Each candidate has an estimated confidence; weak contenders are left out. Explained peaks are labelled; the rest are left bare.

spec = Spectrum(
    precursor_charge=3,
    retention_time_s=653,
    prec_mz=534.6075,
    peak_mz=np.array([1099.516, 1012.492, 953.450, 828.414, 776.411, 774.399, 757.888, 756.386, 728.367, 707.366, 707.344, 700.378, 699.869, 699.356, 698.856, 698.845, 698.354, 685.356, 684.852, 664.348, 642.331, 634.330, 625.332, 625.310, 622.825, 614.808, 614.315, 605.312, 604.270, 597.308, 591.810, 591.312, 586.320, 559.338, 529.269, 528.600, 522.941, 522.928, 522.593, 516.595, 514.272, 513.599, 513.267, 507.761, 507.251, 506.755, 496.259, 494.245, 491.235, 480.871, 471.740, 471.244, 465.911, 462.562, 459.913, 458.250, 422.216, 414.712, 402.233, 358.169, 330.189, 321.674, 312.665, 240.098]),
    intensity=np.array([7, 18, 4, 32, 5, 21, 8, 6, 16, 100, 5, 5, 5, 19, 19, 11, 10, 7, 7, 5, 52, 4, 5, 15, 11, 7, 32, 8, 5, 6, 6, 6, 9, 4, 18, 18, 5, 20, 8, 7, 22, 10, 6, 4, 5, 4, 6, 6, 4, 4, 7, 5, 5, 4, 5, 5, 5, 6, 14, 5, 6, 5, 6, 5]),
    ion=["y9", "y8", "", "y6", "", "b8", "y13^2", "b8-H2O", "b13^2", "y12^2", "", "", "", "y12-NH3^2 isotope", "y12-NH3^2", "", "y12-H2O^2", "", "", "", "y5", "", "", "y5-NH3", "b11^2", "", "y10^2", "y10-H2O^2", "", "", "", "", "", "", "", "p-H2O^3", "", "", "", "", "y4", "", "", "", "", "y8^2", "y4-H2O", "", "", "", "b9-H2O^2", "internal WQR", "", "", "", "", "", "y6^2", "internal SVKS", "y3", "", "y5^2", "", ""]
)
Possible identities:
1. STSVKSPSWQRPNQ (almost certain, 99%)
Modifications: none; Molecular formula: C68H108N22O23; Share of listed intensity explained: 65%; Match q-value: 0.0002; Taxon: Mus musculus; Order not fixed by the main ion series: S3-V4, P7-S8, P12-N13

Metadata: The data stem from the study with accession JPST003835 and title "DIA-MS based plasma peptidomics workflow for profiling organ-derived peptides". The sample was obtained from Mus musculus. Endogenous peptide extraction from mouse plasma (6 µL equivalent) and organs (400 µg equivalent); timsTOF HT LC-MS with DDA and DIA acquisition; some liver DDA runs compare precursor charge ranges 1-5 and 2-5. Experimental condition: material: kidney; extract: endogenous peptide extract. The analysis was done without digesting the sample with a protease. Spectrometer: timsTOF HT.